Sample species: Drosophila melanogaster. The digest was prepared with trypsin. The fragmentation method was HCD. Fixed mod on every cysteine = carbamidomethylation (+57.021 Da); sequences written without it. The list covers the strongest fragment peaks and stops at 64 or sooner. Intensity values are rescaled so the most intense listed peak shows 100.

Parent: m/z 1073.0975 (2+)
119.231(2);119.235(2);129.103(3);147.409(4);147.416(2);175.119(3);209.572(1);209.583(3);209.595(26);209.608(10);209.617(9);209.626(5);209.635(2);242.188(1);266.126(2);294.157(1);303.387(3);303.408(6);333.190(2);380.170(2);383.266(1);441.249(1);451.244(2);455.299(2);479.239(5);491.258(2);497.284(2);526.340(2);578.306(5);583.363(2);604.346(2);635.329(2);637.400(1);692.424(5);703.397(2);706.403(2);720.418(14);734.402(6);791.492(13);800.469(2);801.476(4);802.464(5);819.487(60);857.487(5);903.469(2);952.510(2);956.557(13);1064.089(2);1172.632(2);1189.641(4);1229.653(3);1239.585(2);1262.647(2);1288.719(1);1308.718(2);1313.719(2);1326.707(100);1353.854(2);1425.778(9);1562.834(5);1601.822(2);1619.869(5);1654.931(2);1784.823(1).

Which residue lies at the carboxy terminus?
Arginine, symbol R.

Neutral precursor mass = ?
2144.180 Da, the result of (m/z minus 1.00728) times 2.

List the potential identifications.
LKVNAGHVPGTDVGPVISAASR - high

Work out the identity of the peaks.
y(14) (1326.71); b(8) (819.49); b(7) (720.42); a(8) (791.49); y(10) (956.56); y(15) (1425.78); a(7) (692.42); y(12)-17^2+ (578.31); y(9) (857.49); y(17) (1619.87); b(8)-17 (802.46); y(16) (1562.83); b(8)-18 (801.48); b(12) (1189.64); y(13) (1229.65); y(1) (175.12); y(8) (800.47); p-18^2+ (1064.09); y(6) (604.35); b(6) (583.36); y(5) (491.26); b(4) (455.30); b(5) (526.34); b(17) (1654.93); y(3) (333.19); y(12) (1172.63); int. AGH (266.13); int. NAGH (380.17); y(20)^2+ (952.51); int. GHV (294.16); b(2) (242.19); b(13) (1288.72)

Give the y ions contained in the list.
y1, y3, y5, y6, y8, y9, y10, y12, y13, y14, y15, y16, y17 and y20.

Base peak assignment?
Peak m/z 1326.707 -> y(14): the last 14 residues (PGTDVGPVISAASR), charge 1+.

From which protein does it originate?
Probable methylmalonate-semialdehyde/malonate-semialdehyde dehydrogenase [acylating], mitochondrial (CG17896, Q7KW39), residues 329 to 350; number of other genes with the same peptide: 2.

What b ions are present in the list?
b2, b4, b5, b6, b7, b8, b12, b13 and b17.